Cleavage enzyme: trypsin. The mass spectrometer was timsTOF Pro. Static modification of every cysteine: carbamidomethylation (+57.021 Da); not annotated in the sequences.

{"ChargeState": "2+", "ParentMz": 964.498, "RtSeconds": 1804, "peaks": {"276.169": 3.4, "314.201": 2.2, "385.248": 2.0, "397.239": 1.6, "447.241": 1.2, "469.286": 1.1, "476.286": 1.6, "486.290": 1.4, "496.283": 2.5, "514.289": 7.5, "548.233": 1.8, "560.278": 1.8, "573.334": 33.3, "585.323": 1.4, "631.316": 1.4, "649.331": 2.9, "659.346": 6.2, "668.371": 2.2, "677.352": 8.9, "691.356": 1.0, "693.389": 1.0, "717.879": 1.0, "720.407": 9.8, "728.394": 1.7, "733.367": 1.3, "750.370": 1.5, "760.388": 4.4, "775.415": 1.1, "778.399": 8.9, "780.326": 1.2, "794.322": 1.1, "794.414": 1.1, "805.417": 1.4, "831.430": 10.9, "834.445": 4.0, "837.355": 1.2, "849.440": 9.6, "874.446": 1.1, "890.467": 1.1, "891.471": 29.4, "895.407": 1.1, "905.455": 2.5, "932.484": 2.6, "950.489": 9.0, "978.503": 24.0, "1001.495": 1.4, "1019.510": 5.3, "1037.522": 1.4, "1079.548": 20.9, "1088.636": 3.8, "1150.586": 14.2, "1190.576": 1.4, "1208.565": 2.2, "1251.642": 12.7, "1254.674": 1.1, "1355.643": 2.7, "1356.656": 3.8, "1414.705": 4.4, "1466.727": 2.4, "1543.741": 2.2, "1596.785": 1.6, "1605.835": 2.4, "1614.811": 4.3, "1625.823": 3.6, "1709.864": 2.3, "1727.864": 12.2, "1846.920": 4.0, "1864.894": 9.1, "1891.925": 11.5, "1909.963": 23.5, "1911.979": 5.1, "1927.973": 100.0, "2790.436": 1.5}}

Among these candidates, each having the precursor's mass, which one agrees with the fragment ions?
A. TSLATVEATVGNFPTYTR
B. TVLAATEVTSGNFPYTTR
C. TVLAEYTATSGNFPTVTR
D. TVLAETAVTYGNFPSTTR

C fits best.

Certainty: very strong, 99%
Interpreted peaks: 1927.97 = prec | 573.33 = y5 | 891.47 = y8 | 978.50 = y9 | 1079.55 = y10 | 1150.59 = y11 | 1251.64 = y12 | 1727.86 = y16 | 831.43 = b8-H2O | 720.41 = y6 | 849.44 = b8 | 950.49 = b9 | 677.35 = b6 | 778.40 = b7 | 514.29 = b5 | 659.35 = b6-H2O | 1019.51 = b10-H2O | 1414.71 = y13 | 760.39 = b7-H2O | 834.45 = y7 | 1356.66 = b13 isotope | 276.17 = y2 | 1355.64 = b13 | 932.48 = b9-H2O | 905.46 = y17-NH3 2+ | 496.28 = b5-H2O | 1709.86 = y16-H2O | 1208.57 = b12 | 1543.74 = y14 | 385.25 = b4 | 476.29 = y4 | 1596.79 = y15-H2O | 486.29 = a5 | 1037.52 = b10 | 1190.58 = b12-H2O | 874.45 = y8-NH3